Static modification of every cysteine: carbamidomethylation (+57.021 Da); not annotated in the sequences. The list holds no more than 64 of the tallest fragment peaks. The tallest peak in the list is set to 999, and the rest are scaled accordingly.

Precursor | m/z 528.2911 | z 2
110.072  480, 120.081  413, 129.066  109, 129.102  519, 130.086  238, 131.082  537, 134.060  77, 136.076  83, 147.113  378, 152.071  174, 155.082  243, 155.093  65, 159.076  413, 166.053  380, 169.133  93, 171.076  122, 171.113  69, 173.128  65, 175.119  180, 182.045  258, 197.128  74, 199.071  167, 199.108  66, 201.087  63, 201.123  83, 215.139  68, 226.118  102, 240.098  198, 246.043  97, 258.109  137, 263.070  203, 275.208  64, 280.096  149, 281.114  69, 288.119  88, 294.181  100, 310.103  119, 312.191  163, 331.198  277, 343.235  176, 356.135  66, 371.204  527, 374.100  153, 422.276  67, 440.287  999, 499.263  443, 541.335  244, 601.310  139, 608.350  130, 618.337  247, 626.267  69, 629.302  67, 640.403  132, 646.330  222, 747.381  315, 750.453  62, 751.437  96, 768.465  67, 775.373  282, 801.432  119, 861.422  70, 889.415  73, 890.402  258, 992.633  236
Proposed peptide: SAEQVTPPVK - 0.99
Modified residues: none | Molecular formula: C46H78N12O16 | Calculated monoisotopic mass: 1054.5659 Da | Mass error: +1.7 ppm | Backbone bonds with an ion: 7 of 9 | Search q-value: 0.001 | Protein match: Death-inducer obliterator 1 (LOC118278487, A0A9R0DHJ2) | Residues: 926-935 | Taxon: Spodoptera frugiperda
Ions assigned: 147.113 y1, 343.235 y3, 440.287 y4, 541.335 y5, 640.403 y6, 768.465 y7, 159.076 b2, 288.119 b3, 129.102 y1-H2O, 130.086 y1-NH3, 422.276 y4-H2O, 312.191 y6-NH3^2, 750.453 y7-H2O, 751.437 y7-NH3, 131.082 a2, 294.181 int(PPV)

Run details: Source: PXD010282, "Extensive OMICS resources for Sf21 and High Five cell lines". The study covers Spodoptera frugiperda and Trichoplusia ni. Recorded for this sample: strain: Sf21; material: cells; extract: tryptic peptides, high pH reversed-phase prefractionated; method: MaxQuant Andromeda peak list, HCD FTMS. Digestion enzyme: trypsin. Charge deconvolution was applied to those fragments whose charge was readable.